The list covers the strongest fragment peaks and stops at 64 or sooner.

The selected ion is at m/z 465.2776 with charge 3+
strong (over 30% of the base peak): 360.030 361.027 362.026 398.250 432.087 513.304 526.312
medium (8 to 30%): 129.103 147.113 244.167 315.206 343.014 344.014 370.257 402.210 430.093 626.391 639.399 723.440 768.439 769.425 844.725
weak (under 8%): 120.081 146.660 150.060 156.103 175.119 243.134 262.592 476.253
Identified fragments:
147.113: y1 +K
244.167: y2 +P
315.206: y3 +A
513.304: y5 +PT
626.391: y6 +I
398.250: b4
526.312: b5 +Q
639.399: b6 +L
768.439: b7 +E
129.103: y1-H2O
370.257: a4
Peptide: RGAIQLEIPTAPK
Confidence: 99%
Molecular formula: C62H108N18O18 | Calculated monoisotopic mass: 1392.8089 Da | Precursor error: +1.5 ppm | Matched intensity: 35% | Protein: Regulator of chromosome condensation-like (LOC113505125, A0A7E5WT37) | Species: Trichoplusia ni | Residues whose order the peaks leave open: R1-I4, P9-T10

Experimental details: The study's record names Spodoptera frugiperda and Trichoplusia ni. Sample conditions: strain: High Five; material: cells; extract: tryptic peptides, high pH reversed-phase prefractionated; method: MaxQuant Andromeda peak list, HCD FTMS. The peptides result from digestion with trypsin. Fragments with a clear isotope pattern were recalculated as singly charged ions.